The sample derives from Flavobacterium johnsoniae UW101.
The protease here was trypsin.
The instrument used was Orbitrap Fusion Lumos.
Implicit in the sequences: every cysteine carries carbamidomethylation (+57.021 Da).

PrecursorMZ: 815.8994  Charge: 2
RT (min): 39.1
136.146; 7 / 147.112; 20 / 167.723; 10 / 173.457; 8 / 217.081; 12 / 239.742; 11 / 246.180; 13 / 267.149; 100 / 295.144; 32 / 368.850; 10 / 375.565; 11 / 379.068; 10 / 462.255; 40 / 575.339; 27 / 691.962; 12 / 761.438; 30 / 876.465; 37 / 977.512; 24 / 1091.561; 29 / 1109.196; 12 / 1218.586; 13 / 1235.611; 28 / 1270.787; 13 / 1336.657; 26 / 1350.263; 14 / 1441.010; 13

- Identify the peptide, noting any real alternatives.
  FFTGSNTN(deam)SVISEVK
Confidence: 99%
Close rivals: -

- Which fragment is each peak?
  y_1 = 147.11, int(TN(deam)) = 217.08, y_2 = 246.18, a_2 = 267.15, b_2 = 295.14, y_4 = 462.26, y_5 = 575.34, y_7 = 761.44, y_8 = 876.47, y_9 = 977.51, y_10 = 1091.56, y_12-NH3 = 1218.59, y_12 = 1235.61, y_13 = 1336.66

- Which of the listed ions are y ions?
  y1, y2, y4, y5, y7, y8, y9, y10, y12 and y13.

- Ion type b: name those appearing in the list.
  b2.